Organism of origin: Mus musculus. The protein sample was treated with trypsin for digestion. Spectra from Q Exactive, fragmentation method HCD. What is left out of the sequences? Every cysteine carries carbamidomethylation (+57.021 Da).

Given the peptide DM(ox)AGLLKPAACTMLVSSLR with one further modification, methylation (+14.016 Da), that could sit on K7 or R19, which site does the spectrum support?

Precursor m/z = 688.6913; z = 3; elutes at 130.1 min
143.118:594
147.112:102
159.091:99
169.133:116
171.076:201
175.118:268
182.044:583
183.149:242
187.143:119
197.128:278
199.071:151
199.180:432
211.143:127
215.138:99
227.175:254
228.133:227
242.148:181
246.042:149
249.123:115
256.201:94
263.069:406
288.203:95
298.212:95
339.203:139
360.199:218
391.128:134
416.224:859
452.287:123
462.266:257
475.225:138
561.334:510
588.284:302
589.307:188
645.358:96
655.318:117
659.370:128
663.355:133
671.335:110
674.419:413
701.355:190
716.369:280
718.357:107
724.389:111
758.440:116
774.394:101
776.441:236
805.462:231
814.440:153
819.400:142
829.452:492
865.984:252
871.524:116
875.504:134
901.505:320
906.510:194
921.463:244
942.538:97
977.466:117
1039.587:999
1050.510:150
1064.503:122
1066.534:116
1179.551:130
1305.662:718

The modification is located at K7, i.e. DM(ox)AGLLK(me)PAACTMLVSSLR. When tested against y5 at 561.334, y6 at 674.419 and y12 at 1305.662, the placement at K7 holds and the placement at R19 does not.

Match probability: 0.90
Matched peaks: 1305.662: y12 | 561.334: y5 | 674.419: y6 | 263.069: b2 | 901.505: y17(2+) | 175.118: y1 | 462.266: y4 | 865.984: y16(2+) | 805.462: y7 | 906.510: y8 | 242.148: AGL internal | 199.071: b2-CH4SO | 391.128: b4 | 1066.534: y9 | 724.389: y13(2+) | 288.203: y2